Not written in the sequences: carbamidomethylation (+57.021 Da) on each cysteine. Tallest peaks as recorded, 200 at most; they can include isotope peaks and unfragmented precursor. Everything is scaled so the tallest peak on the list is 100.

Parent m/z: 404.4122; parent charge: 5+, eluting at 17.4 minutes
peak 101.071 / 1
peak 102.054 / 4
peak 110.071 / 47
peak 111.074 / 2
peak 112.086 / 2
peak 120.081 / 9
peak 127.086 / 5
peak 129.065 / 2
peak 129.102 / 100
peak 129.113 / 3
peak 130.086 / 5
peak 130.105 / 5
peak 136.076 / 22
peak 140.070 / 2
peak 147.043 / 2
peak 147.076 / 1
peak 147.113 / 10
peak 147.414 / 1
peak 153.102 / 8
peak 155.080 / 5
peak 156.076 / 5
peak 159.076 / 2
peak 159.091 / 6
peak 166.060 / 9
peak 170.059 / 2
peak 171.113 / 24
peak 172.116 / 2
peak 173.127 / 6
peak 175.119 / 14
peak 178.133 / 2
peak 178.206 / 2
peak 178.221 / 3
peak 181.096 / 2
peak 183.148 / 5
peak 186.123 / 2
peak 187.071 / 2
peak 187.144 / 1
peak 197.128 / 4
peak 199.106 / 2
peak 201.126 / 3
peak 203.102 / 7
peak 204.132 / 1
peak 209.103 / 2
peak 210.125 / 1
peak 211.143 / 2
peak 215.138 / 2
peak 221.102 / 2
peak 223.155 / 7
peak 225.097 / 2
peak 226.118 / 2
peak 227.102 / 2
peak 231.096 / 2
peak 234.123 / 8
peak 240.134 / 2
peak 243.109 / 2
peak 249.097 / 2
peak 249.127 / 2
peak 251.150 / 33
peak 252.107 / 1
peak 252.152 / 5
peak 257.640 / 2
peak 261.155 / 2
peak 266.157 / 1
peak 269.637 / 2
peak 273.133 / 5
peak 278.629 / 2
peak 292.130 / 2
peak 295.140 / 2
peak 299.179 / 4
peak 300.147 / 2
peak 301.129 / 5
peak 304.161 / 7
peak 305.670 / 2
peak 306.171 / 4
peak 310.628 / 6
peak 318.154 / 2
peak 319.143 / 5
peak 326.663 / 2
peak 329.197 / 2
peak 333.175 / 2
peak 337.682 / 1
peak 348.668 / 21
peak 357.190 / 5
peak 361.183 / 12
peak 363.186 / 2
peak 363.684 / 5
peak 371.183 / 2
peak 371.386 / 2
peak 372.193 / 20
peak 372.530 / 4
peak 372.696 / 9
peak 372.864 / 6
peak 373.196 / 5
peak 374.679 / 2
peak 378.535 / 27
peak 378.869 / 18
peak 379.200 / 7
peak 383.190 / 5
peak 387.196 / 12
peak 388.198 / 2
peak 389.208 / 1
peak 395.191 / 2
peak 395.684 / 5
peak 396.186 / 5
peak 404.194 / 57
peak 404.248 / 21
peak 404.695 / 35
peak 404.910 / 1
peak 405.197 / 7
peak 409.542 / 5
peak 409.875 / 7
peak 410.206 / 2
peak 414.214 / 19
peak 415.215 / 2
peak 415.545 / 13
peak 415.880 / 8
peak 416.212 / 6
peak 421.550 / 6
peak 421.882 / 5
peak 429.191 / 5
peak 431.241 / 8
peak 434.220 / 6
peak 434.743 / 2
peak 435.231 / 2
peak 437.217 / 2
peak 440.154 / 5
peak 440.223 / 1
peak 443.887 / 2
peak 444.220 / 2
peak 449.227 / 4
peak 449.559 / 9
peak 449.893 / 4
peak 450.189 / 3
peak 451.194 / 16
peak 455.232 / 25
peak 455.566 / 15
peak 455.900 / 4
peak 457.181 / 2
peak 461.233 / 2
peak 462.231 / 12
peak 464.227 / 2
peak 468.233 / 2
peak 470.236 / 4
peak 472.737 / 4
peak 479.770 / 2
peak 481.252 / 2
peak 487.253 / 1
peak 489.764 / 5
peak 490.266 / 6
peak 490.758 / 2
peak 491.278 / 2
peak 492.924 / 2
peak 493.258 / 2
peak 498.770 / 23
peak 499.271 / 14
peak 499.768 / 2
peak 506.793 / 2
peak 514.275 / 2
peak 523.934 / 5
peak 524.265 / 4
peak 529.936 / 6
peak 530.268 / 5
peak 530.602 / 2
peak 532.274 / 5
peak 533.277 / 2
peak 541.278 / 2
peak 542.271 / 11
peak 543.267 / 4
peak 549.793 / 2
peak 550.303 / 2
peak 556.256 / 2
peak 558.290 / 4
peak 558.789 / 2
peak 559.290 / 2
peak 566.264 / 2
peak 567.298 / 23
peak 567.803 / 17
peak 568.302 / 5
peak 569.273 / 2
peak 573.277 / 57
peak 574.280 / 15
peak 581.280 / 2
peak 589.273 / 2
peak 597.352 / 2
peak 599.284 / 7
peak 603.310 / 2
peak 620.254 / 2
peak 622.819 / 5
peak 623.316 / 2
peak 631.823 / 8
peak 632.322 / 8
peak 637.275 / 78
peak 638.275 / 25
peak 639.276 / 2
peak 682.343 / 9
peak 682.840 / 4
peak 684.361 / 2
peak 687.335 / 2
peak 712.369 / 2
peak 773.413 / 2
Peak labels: y_1 +R (175.119), y_2 +E (304.161), y_3 +G (361.183), y_3 2+ (181.096), y_4 +T (462.231), y_5 +H (599.284), y_5 2+ (300.147), y_6 +I (712.369), y_7 2+ +R (434.743), y_8 2+ +Q (498.770), y_9 2+ +H (567.298), y_9 3+ (378.535), y_10 2+ +E (631.823), y_10 3+ (421.550), y_11 2+ +T (682.343), y_11 3+ (455.232), y_12 3+ +L (492.924), b_2 +LH (251.150), b_3 +Y (414.214), b_4 +Q (542.271), y_4-H2O (444.220), y_5-H2O (581.280), y_8-H2O 2+ (489.764), y_9-H2O 2+ (558.290), y_10-H2O 2+ (622.819), b_7-H2O 2+ (434.220), a_2 (223.155), a_4 (514.275), HYQ internal (429.191), imm(Q) (101.071), imm(E) (102.054), imm(H) (110.071), imm(R-NH3) (112.086), imm(R) (129.113), imm(Y) (136.076), imm(H) 13C (111.074), b_2 13C (252.152), y_9 3+ 13C (378.869), y_9 3+ 13C2 (379.200), b_3 13C (415.215), y_10 3+ 13C (421.882), y_11 3+ 13C (455.566), y_11 3+ 13C2 (455.900), y_8-H2O 2+ 13C (490.266), y_12 3+ 13C (493.258), y_8 2+ 13C (499.271), y_8 2+ 13C2 (499.768), b_4 13C (543.267), y_9-H2O 2+ 13C (558.789), y_9-H2O 2+ 13C2 (559.290), y_9 2+ 13C (567.803), y_9 2+ 13C2 (568.302), y_10-H2O 2+ 13C (623.316), y_10 2+ 13C (632.322), y_11 2+ 13C (682.840)
Matches: {"LHYQLTEHQRIHTGER": "high"}
Modifications: none
Elemental formula: C87H136N30O26
Calculated monoisotopic mass: 2017.0242 Da
Share of listed intensity explained: 35%
Bond coverage: 14 of 15
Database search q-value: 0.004
Measured neutral mass: 2017.025 Da

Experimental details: Recorded for this sample: run type: standard; material: synthetic tryptic peptide pool. Fragmentation was carried out by HCD, with Orbitrap Fusion ETD as the instrument. Origin: chemical peptide synthesis.